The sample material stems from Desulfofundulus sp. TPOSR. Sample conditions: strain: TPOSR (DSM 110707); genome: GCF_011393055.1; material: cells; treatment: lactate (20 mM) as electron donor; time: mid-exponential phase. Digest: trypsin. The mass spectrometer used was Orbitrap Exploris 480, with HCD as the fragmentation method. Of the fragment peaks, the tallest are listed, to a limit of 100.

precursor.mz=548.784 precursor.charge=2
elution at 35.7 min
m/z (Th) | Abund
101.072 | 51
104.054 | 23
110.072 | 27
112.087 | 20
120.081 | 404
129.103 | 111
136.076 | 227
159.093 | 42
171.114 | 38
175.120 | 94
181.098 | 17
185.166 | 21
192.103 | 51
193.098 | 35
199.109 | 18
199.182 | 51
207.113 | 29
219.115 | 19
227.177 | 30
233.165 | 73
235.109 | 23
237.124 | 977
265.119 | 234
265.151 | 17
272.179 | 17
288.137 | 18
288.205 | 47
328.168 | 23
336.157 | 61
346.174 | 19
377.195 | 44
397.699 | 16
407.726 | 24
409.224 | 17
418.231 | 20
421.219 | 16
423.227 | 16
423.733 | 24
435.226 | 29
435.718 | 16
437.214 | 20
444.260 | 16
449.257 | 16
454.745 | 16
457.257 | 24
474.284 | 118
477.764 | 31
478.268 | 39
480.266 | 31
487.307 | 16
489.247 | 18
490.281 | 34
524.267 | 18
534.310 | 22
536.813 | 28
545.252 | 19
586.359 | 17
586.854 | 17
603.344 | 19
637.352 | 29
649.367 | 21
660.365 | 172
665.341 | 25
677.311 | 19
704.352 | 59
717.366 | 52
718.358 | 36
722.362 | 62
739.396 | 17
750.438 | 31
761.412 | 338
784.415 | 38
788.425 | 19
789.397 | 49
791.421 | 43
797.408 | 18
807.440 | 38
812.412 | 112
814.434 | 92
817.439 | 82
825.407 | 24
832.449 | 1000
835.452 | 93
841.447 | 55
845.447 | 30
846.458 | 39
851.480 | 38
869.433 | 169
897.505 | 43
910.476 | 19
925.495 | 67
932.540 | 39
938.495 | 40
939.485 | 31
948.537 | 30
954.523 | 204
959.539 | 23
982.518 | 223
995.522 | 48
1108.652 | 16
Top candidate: TYATWWIR (0.99)
Formula: C54H73N13O12; Precursor neutral mass: 1095.553 Da; Termini: one end was not made by the enzyme; Order not shown by the fragments: none
Marked peaks:
| m/z | ion |
|---|---|
| 175.120 | y1 |
| 288.205 | y2 |
| 474.284 | y3 |
| 660.365 | y4 |
| 761.412 | y5 |
| 832.449 | y6 |
| 995.522 | y7 |
| 265.119 | b2 |
| 336.157 | b3 |
| 457.257 | y3-NH3 |
| 814.434 | y6-H2O |
| 407.726 | y6-H2O^2 |
| 237.124 | a2 |
| 207.113 | internal-YA-CO |
| 235.109 | internal-YA |
| 288.137 | internal-TW |
| 545.252 | internal-ATWW |
| 112.087 | imm R-NH3 |
| 136.076 | imm Y |
| 159.093 | imm W |